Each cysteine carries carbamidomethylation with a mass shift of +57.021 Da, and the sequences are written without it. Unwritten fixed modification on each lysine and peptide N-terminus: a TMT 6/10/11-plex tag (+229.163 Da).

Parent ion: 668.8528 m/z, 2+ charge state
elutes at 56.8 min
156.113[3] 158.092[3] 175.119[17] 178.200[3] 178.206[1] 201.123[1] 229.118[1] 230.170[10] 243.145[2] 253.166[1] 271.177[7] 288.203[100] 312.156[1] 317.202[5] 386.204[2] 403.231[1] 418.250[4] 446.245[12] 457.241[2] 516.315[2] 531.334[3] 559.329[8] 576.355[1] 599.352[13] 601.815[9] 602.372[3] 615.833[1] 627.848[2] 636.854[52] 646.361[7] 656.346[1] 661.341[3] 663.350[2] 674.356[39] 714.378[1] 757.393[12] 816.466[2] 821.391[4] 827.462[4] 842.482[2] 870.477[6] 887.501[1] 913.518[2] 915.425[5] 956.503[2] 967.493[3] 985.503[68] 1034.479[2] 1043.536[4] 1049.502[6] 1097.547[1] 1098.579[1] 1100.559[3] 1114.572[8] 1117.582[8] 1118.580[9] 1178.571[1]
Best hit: SELDM[Oxidation]LDIR 0.99
Modified residues: oxidation on M5; Calculated mass: 1335.6907 Da; Error: +0.3 ppm; Explained intensity: 82%; Cleavages seen: 8 of 8; Precursor neutral mass: 1335.691 Da; Order taken from the database: none
Interpreted peaks: [(158.092, "y1-NH3"), (175.119, "y1"), (201.123, "LD-CO internal"), (229.118, "LD internal"), (230.170, "intact tag"), (271.177, "y2-NH3"), (288.203, "y2"), (317.202, "b1"), (386.204, "y3-NH3"), (403.231, "y3"), (418.250, "a2"), (446.245, "b2"), (516.315, "y4"), (531.334, "a3"), (559.329, "b3"), (599.352, "y5-CH4SO"), (636.854, "precursor-CH4SO²⁺"), (646.361, "a4"), (656.346, "b4-H2O"), (663.350, "y5"), (674.356, "b4"), (714.378, "y6-CH4SO"), (757.393, "b5-CH4SO"), (821.391, "b5"), (827.462, "y7-CH4SO"), (870.477, "b6-CH4SO"), (956.503, "y8-CH4SO"), (985.503, "b7-CH4SO"), (1049.502, "b7")]

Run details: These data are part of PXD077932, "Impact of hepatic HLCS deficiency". Material from Mus musculus was analysed. Sample conditions: run type: fraction series; material: liver; genotype: Hlcs floxed; time: 24 h fasted; tmt mix: eGFP-injected control and iCre-injected Hlcs liver knockout; fraction: 24. The peptides come from proteins digested with trypsin. For these measurements the instrument was Orbitrap Fusion Lumos and fragmentation was done by HCD.